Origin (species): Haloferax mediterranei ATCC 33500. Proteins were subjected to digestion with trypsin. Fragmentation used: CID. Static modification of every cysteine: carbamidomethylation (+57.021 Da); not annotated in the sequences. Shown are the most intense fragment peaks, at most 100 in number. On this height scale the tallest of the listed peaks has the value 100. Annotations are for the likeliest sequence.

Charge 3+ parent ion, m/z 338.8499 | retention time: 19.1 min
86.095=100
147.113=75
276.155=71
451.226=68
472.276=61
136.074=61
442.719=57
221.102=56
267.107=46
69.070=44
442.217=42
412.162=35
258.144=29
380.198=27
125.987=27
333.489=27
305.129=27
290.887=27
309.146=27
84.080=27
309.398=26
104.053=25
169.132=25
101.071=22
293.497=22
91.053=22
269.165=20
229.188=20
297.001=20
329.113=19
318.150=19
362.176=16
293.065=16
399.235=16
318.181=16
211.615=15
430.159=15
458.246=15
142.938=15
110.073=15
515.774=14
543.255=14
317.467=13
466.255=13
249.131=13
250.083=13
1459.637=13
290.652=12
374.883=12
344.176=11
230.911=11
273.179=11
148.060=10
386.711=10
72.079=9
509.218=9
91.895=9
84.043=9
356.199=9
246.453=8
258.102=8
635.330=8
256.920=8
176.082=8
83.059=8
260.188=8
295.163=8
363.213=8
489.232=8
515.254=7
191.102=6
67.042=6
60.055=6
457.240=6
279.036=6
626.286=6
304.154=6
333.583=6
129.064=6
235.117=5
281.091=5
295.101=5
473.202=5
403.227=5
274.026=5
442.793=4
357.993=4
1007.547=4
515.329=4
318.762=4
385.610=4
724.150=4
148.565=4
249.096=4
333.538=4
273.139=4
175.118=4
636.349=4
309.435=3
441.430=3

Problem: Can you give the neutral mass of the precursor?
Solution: Neutral mass = 3 × (m/z − 1.00728) = 1013.528 Da.

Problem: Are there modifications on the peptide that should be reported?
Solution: No, there is none to report.

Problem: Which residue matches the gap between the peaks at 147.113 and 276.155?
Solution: gap=129.042; residue=glutamate (E); residue mass=129.043

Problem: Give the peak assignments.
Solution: {"86.095": "imm L/I", "147.113": "y1+", "276.155": "y2+", "451.226": "y7++", "472.276": "y4+", "136.074": "imm Y", "442.217": "y7-H2O++", "258.144": "y2-H2O+", "84.080": "imm K-NH3", "110.073": "imm H", "543.255": "b4+", "72.079": "imm V", "84.043": "imm E-H2O", "489.232": "YPVE internal"}

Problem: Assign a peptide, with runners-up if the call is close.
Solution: IEHYPVEK [high, 98%]